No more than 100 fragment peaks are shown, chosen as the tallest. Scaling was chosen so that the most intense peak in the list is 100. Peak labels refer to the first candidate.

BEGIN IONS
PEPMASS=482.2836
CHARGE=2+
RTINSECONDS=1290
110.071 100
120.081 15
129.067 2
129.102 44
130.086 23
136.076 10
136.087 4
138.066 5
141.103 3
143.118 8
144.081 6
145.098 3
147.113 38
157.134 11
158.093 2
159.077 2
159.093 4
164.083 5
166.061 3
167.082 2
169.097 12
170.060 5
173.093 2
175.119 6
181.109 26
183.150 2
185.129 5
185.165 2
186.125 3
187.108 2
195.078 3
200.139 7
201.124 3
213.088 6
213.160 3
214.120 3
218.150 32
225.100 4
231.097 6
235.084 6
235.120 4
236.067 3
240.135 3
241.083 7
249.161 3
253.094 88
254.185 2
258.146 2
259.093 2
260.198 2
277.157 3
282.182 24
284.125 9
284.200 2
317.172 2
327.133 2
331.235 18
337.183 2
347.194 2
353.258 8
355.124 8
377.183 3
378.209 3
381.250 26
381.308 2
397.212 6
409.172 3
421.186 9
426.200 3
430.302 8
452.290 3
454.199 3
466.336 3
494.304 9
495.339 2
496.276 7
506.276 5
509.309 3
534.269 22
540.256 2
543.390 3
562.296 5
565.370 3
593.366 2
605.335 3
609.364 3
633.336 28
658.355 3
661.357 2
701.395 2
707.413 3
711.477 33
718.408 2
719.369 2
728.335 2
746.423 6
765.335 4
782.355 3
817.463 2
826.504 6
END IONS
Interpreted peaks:
147.113  y1
218.150  y2
331.235  y3
430.302  y4
543.390  y5
711.477  y7
826.504  y8
253.094  b2
421.186  b4
534.269  b5
633.336  b6
317.172  b6²⁺
746.423  b7
817.463  b8
129.102  y1-H2O
130.086  y1-NH3
200.139  y2-H2O
201.124  y2-NH3
235.084  b2-H2O
225.100  a2
506.276  a5
141.103  internal PA-CO
157.134  internal AI-CO
169.097  internal PA
185.129  internal AI
185.165  internal IV-CO
213.088  internal DP
213.160  internal IV
282.182  internal PAI
284.125  internal DPA
284.200  internal AIV
381.250  internal PAIV
397.212  internal DPAI
565.370  internal PAIVLA
110.071  immonium H
Peptide: HDPAIVLAK (0.99)
Modifications: none
Elemental formula: C44H74N12O12
Explained intensity: 70%
Cleavages seen: 7 of 8
Observed mass: 962.553 Da
Order taken from the database: P3-A4

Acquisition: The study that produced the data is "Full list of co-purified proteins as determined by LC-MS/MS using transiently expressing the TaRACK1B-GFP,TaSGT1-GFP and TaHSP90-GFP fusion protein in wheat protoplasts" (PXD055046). The analysed material came from Triticum aestivum. GFP-tagged wheat proteins TaRACK1B, TaSGT1 and TaHSP90 were transiently expressed in wheat protoplasts and immunoprecipitated to identify their co-purifying interacting proteins by LC-MS/MS. Each run holds the pull-down of one bait protein. Experimental condition: material: protoplasts; genotype: transient expression of TaSGT1-GFP; treatment: bait TaSGT1-GFP; time: 16 h after transfection; extract: immunoprecipitation eluate. Proteins were digested with trypsin. MS/MS fragmentation: HCD.